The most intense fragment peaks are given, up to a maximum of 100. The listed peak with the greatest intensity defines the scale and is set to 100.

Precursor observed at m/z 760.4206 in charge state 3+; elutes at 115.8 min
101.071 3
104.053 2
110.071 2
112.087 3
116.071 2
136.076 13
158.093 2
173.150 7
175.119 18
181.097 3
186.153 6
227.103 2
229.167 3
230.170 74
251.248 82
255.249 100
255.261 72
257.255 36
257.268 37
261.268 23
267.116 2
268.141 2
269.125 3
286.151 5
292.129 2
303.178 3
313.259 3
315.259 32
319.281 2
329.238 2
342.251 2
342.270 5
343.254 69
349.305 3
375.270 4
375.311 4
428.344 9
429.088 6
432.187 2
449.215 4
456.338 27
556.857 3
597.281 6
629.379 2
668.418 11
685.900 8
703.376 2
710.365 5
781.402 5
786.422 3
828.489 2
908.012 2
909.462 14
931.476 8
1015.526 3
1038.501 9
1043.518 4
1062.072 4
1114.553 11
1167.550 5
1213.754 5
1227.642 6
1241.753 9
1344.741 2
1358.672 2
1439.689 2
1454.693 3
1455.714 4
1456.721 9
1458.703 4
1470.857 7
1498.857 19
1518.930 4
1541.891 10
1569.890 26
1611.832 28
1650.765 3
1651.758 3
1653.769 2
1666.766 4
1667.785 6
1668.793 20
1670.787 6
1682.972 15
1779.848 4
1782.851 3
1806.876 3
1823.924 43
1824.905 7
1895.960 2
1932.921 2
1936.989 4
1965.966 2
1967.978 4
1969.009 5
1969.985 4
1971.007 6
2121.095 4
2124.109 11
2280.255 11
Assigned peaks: 175.119: y1 +R, 303.178: y2 +Q, 597.281: y4 +MY, 710.365: y5 +L, 781.402: y6 +A, 909.462: y7 +Q, 1038.501: y8 +E, 1167.550: y9 +E, 1611.832: y11 +SK[TMT6plex], 1823.924: y13 +PD, 1936.989: y14 +I, 343.254: b1 +[TMT6plex]-L, 456.338: b2 +I, 668.418: b4 +PD, 556.857: b6++ +SK[TMT6plex], 1241.753: b7 +E, 685.900: b8++ +E, 1498.857: b9 +Q, 1569.890: b10 +A, 1682.972: b11 +L, 158.093: y1-NH3, 286.151: y2-NH3, 449.215: y3-NH3, 1806.876: y13-NH3, 315.259: a1, 428.344: a2, 1213.754: a7, 1470.857: a9, 1541.891: a10, 786.422: int. PDSK[TMT6plex]E, 101.071: immonium Q, 104.053: immonium M, 112.087: immonium R-NH3, 136.076: immonium Y, 230.170: cleaved tag
Proposed sequence: [TMT6plex]-LIPDSK[TMT6plex]EEQALMYQR
Match confidence: 0.99
PTMs: a TMT 6/10/11-plex tag on the N-terminus and a TMT 6/10/11-plex tag on K6
Molecular formula: C95[13C]8H169N23[15N]2O30S
Monoisotopic mass: 2278.2397 Da
Precursor error: +0.1 ppm
Matched intensity: 46%
Bond coverage: 11 of 14
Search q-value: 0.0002
Protein match: Glutathione S-transferase rho (A0A3Q2D2X7)
Location: 88-102
Measured neutral mass: 2278.240 Da

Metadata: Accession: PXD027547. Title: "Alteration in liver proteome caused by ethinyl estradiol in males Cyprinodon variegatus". Taxon: Cyprinodon variegatus. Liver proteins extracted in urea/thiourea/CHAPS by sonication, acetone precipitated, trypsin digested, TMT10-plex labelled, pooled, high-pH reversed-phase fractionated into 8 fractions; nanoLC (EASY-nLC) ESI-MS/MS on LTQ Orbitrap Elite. Conditions of this sample: run type: fraction series; material: liver; sex: male; TMT mix: 5 ethinyl estradiol 100 ng/L pools and 5 solvent control (DMSO) pools; time: 7 days exposure. Enzyme used for proteolysis: trypsin. Instrument used: LTQ Orbitrap Elite.